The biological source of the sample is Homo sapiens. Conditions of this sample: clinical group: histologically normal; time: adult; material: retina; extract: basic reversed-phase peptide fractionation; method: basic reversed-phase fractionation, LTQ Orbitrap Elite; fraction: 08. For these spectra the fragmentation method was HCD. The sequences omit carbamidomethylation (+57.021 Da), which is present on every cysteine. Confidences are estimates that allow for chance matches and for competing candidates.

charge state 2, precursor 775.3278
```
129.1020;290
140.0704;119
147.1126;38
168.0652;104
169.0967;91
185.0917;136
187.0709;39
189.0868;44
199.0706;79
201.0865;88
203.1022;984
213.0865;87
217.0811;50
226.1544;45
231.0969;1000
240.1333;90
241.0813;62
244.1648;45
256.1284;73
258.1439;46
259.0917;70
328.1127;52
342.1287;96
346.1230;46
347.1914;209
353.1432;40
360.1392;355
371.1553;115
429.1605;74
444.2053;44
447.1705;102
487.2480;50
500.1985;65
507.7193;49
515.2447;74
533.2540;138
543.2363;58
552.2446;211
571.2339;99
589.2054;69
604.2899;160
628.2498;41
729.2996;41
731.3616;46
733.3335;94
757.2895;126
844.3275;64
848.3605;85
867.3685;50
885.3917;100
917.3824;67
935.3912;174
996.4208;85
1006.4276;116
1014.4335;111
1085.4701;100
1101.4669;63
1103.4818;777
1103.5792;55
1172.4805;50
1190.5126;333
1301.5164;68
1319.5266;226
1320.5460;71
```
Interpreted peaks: y3 = 347.1914 | y5 = 533.2540 | y6 = 604.2899 | y7 = 733.3335 | y8 = 848.3605 | y9 = 935.3912 | y10 = 1006.4276 | y11 = 1103.4818 | y11^2+ = 552.2446 | y12 = 1190.5126 | b2 = 231.0969 | b3 = 360.1392 | b4 = 447.1705 | y2-H2O = 201.0865 | y5-H2O = 515.2447 | y9-H2O = 917.3824 | y11-H2O = 1085.4701 | y11-H2O^2+ = 543.2363 | b2-H2O = 213.0865 | b3-H2O = 342.1287 | b4-H2O = 429.1605 | a2 = 203.1022 | int. PA = 169.0967 | int. SP = 185.0917 | int. GE = 187.0709 | int. ES-CO = 189.0868 | int. ES-H2O = 199.0706 | int. ES = 217.0811 | int. EK-H2O = 240.1333 | int. EE-H2O = 241.0813 | int. SPA = 256.1284 | int. EK = 258.1439 | int. EE = 259.0917 | int. EES-H2O = 328.1127 | int. EES = 346.1230 | int. PASD = 371.1553 | int. GEKE = 444.2053 | int. PASDE = 500.1985 | int. PASDEA = 571.2339
Sequence: TEESPASDEAGEKEA
Confidence in the match: 0.99
Modified residues: none
Elemental formula: C61H96N16O31
Theoretical neutral mass: 1548.6427 Da
Mass error: -1.1 ppm
Share of listed intensity explained: 76%
From protein: Non-histone chromosomal protein HMG-14 (HMGN1, P05114)
Protein positions: 83-97
Organism: Homo sapiens
Order not fixed by the main ion series: T1-E2, G11-E12, K13-A15